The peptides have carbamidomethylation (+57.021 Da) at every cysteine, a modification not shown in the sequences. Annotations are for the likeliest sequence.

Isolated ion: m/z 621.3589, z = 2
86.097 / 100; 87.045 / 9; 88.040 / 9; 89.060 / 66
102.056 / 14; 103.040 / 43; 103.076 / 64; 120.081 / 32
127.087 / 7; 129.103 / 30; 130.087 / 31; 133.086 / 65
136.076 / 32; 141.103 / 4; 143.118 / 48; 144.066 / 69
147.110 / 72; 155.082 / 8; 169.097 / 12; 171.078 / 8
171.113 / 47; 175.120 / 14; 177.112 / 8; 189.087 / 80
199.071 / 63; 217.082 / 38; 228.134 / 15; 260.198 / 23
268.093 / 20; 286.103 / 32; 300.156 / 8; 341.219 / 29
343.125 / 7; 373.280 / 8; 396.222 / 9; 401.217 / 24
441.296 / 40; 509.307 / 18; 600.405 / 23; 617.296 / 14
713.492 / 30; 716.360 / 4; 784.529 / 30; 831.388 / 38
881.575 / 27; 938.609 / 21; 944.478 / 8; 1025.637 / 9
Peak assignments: 260.198 y2 +IK, 373.280 y3 +L, 600.405 y5 +NI, 713.492 y6 +L, 784.529 y7 +A, 881.575 y8 +P, 441.296 y8 2+, 938.609 y9 +G, 1025.637 y10 +S, 217.082 b2 +DT, 129.103 y1-H2O, 130.087 y1-NH3, 199.071 b2-H2O, 286.103 b3-H2O, 343.125 b4-H2O, 88.040 a1, 189.087 a2, 127.087 internal-GP-CO, 141.103 internal-PA-CO, 155.082 internal-GP, 169.097 internal-PA, 228.134 internal-LN, 341.219 internal-LNI, 396.222 internal-PALN, 509.307 internal-PALNI, 86.097 immonium L/I
Ranking: {"DTSGPALNILIK": 0.99}
PTMs: none; Monoisotopic mass: 1240.7027 Da; Error: +0.4 ppm; Explained intensity: 50%; Species: Leishmania mexicana; Observed mass: 1240.703 Da; Order not fixed by the main ion series: D1-T2, N8-I9, I11-K12

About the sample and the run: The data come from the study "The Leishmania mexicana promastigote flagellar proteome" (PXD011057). The biological material was derived from Leishmania mexicana MHOM/GT/2001/U1103. Experimental condition: run type: fraction series; time: promastigote stage; material: deflagellated cell bodies; extract: detergent-soluble (1% octylglucoside supernatant); fraction: gel slice 3. Proteins were digested with trypsin. The instrument in this experiment was Q Exactive.